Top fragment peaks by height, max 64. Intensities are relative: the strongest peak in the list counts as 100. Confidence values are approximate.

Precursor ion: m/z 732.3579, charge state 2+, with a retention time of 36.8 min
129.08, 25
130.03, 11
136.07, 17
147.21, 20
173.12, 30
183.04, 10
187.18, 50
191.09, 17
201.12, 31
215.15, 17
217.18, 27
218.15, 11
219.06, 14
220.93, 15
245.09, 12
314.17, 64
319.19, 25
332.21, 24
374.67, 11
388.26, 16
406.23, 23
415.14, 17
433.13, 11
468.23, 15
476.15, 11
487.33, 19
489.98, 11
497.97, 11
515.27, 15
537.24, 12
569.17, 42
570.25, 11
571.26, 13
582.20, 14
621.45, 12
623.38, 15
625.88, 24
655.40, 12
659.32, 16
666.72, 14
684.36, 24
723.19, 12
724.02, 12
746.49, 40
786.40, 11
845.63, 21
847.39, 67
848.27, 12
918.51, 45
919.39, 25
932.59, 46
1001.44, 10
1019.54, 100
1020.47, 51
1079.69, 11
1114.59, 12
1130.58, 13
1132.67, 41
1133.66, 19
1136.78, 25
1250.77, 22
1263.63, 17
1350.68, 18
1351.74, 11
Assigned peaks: y1 +K at 147.21, y2 +A at 218.15, y3 +T at 319.19, y4 +S at 406.23, y5 +Y at 569.17, y6 +D at 684.36, y7 +Y at 847.39, y8 +A at 918.51, y9 +T at 1019.54, y10 +L at 1132.67, y11 +M at 1263.63, y12 +S at 1350.68, b2 +IS at 201.12, b3 +M at 332.21, y1-18 at 129.08, y4-18 at 388.26, y10-18 at 1114.59, b3-18 at 314.17, a2 at 173.12, immonium Y at 136.07, y5 13C at 570.25, y7 13C at 848.27, y8 13C at 919.39, y9 13C at 1020.47, y10 13C at 1133.66, y12 13C at 1351.74
Proposed peptide: ISMLTAYDYSTAK
Probability correct: 99%
Calculated monoisotopic mass: 1462.7014 Da; Bonds covered: 12 of 12; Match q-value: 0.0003; Precursor neutral mass: 1462.701 Da

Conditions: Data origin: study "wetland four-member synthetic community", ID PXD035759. The sample: organism: Ruminiclostridium cellulolyticum + Desulfovibrio vulgaris + Methanospirillum hungatei + Methanosaeta concilii; strain: H10 + Hildenborough + JF-1 + GP6; material: cells (quad-culture cell pellet); medium: modified VM medium with 10 g/L cellulose. Peptides were produced with trypsin as the protease. Instrument: LTQ Orbitrap Elite, HCD. Low-resolution MS/MS; allow 0.5 m/z on fragment masses.